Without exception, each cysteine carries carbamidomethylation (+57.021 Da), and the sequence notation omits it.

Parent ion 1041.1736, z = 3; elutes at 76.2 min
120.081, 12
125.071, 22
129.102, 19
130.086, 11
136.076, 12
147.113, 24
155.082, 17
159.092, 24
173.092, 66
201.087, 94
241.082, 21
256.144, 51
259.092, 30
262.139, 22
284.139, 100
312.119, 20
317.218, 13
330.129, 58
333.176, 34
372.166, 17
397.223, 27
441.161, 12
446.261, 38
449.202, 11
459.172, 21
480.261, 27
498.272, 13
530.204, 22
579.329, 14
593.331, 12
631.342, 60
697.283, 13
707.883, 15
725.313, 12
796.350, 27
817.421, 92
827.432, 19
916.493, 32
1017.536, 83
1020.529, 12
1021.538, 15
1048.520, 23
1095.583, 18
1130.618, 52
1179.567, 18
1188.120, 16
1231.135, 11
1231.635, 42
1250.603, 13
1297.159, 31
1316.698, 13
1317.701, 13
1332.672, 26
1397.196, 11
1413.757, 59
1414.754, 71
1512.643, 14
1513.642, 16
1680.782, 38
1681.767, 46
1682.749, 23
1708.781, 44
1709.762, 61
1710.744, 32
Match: AEEEAMSNAFFREPVPWITVWGQIADK
Confidence: firm
Elemental formula: C143H209N35O42S | Mass error: -0.8 ppm | Share of listed intensity explained: 68% | Bond coverage: 18 of 26 | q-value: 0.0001 | Observed mass: 3120.499 Da
Fragment annotation:
120.08 imm F
129.10 y1-H2O
130.09 y1-NH3
147.11 y1
159.09 imm W
173.09 a2
201.09 b2
241.08 internal EE-H2O
256.14 internal PW-CO
259.09 internal EE
262.14 y2
284.14 internal PW
312.12 b3-H2O
330.13 b3
333.18 y3
372.17 internal WGQ
397.22 internal PWI
441.16 b4-H2O
446.26 y4
459.17 b4
480.26 internal PVPW
498.27 internal PWIT
530.20 b5
631.34 y6
796.35 b14-H2O++
817.42 y7
916.49 y8
1017.54 y9
1021.54 y17++
1130.62 y10
1231.14 y21++
1316.70 y11
1317.70 y11 isotope
1413.76 y12
1414.75 y12 isotope
1512.64 b13
1513.64 b13 isotope

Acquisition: Experimental condition: organism: Metallosphaera javensis; material: whole cells; treatment: none (host monoculture). Protease used: trypsin. Mass spectrometer: Orbitrap Exploris 480. Fragmentation method: HCD.